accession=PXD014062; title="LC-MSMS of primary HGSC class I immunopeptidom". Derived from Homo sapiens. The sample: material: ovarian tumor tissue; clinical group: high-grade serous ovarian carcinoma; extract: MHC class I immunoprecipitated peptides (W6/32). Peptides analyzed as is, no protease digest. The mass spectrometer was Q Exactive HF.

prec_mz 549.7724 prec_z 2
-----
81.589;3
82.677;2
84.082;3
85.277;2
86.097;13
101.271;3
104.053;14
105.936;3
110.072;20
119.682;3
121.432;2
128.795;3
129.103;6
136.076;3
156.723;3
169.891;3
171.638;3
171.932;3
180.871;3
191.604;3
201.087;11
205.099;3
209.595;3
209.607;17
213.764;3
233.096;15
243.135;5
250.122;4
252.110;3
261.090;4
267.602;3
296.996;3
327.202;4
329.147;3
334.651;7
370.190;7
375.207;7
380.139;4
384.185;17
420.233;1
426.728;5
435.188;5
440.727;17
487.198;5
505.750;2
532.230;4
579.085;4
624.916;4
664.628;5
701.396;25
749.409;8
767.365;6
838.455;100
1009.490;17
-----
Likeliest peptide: MEHNRVLEA (confident)
Explained intensity: 64%; Bond coverage: 6 of 8; Organism: Homo sapiens; Measured neutral mass: 1097.530 Da
Ions assigned: [(701.396, "y6"), (838.455, "y7"), (261.090, "b2"), (334.651, "b5++"), (767.365, "b6"), (384.185, "b6++"), (440.727, "b7++"), (1009.490, "b8"), (201.087, "y2-H2O"), (380.139, "b3-H2O"), (233.096, "a2"), (243.135, "int LE"), (252.110, "int HN"), (86.097, "immonium L/I"), (104.053, "immonium M"), (110.072, "immonium H")]